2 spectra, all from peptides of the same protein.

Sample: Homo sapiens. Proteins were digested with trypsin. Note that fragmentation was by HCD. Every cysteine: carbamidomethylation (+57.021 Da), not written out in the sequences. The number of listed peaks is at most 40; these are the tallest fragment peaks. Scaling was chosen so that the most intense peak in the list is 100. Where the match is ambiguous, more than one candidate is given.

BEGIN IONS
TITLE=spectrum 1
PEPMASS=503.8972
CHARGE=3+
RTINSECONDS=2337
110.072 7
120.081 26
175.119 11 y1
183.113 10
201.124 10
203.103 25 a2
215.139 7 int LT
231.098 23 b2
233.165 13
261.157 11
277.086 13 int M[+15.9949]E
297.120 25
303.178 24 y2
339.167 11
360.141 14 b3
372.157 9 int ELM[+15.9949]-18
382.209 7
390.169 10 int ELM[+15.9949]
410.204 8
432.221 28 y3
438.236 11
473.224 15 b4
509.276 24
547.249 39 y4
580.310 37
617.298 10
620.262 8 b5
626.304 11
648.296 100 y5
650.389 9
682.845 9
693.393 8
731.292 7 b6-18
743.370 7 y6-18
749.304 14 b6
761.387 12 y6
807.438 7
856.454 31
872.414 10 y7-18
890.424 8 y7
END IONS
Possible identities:
1) TEELM[+15.9949]ELTDEQR (99%)

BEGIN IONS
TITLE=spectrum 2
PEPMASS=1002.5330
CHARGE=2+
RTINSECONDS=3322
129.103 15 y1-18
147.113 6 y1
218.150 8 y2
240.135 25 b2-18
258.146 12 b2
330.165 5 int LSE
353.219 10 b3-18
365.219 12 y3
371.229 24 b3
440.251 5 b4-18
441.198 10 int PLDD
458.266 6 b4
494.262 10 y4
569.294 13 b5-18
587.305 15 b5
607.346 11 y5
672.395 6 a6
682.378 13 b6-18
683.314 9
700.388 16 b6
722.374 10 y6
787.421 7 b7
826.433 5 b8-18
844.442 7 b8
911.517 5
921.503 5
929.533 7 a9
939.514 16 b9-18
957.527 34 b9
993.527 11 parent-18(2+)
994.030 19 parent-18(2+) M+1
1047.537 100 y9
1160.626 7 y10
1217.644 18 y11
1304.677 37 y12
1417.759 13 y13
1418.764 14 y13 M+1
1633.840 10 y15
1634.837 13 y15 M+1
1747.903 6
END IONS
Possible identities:
1) EKLSEISGIPLDDIEFAK (99%)

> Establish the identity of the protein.
Ubiquitin carboxyl-terminal hydrolase 47 (USP47, Q96K76).

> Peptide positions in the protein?
EKLSEISGIPLDDIEFAK (1257-1274), TEELMELTDEQR (1321-1332).

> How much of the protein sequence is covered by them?
2% coverage, from 30 of 1375 residues.